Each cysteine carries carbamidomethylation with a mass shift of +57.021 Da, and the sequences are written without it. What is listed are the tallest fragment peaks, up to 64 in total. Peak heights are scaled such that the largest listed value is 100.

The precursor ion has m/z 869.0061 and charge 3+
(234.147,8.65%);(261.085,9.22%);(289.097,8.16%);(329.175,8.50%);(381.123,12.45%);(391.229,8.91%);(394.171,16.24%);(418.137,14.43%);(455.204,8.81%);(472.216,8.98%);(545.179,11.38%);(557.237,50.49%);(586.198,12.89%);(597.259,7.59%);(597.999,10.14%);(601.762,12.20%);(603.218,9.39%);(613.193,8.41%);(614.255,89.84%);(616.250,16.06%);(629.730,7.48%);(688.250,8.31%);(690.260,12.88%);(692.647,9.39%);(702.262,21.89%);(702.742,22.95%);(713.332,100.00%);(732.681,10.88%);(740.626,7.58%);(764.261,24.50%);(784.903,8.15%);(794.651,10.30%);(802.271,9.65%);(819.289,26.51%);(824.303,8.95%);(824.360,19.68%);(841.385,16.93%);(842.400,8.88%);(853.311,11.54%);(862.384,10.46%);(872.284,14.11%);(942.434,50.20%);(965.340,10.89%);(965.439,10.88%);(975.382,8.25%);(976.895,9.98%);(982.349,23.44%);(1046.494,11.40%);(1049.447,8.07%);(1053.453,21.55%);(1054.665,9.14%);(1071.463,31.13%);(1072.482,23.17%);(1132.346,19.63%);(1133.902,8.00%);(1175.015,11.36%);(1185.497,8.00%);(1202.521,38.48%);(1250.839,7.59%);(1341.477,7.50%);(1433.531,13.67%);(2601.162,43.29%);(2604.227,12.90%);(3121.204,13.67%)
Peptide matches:
1) SEGQCQEYCNFMETQVGYCSK (prob. 99%)
Modifications: only the fixed ones; Chemical formula: C106H157N29O40S4; Calculated monoisotopic mass: 2604.0025 Da; Mass error: -2.3 ppm; Matched intensity: 53%; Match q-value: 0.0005; Protein match: Sperm-associated antigen 11B (Spag11b, Q3UW43); Taxon: Mus musculus; Precursor neutral mass: 2603.996 Da; Order not shown by the fragments: S1-Q6, C9-F11, S20-K21
Labelled peaks: 234.15 = y2, 289.10 = internal QC, 381.12 = internal GYC, 394.17 = y3, 418.14 = internal CQE, 557.24 = y4, 601.76 = y10²⁺, 614.26 = y5, 690.26 = b6, 713.33 = y6, 802.27 = b7-NH3, 819.29 = b7, 824.36 = y7-NH3, 841.39 = y7, 942.43 = y8, 965.34 = b8-NH3, 982.35 = b8, 1053.45 = y9-H2O, 1071.46 = y9, 1185.50 = y10-NH3, 1202.52 = y10

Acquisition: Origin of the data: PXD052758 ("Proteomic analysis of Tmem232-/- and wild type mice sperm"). organism=Mus musculus. Sample conditions: material: sperm from caudal epididymis; time: 8 weeks old; multiplexed genotypes: Tmem232 knockout and wild type. The proteins had been digested by trypsin. Measurements were performed with timsTOF Pro as the instrument. Fragment peaks have been charge-reduced to 1+ wherever their charge could be determined.